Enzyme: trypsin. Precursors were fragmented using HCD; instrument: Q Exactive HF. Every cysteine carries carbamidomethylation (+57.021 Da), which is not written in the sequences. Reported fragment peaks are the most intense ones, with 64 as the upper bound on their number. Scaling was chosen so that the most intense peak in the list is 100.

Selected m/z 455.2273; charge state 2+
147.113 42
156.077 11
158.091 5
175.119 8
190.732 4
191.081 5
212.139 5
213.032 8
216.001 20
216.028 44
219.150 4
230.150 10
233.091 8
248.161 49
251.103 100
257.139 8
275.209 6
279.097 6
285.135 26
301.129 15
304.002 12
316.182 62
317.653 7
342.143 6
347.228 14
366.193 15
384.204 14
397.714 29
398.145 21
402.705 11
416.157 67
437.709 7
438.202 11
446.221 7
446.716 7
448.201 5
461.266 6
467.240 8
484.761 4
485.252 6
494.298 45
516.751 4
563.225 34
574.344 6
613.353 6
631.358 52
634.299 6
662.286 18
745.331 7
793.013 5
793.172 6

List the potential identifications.
DYHFVTK (very high)

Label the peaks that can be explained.
147.113 is y1, 230.150 is y2-H2O, 248.161 is y2, 251.103 is a2, 257.139 is int. HF-CO, 279.097 is b2, 285.135 is int. HF, 301.129 is int. YH, 316.182 is y5²⁺, 347.228 is y3, 384.204 is int. HFV, 397.714 is y6²⁺, 398.145 is b3-H2O, 416.157 is b3, 446.221 is precursor-H2O²⁺, 446.716 is precursor-NH3²⁺, 448.201 is int. YHF, 485.252 is int. HFVT, 494.298 is y4, 563.225 is b4, 613.353 is y5-H2O, 631.358 is y5, 745.331 is b6-H2O

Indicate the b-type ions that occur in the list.
b2, b3 and b4.

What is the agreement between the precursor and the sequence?
The m/z calculates to 455.2269, so the error is +0.9 ppm.

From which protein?
Guanylate kinase (guk1b, A0AB32U008), residues 78 to 84.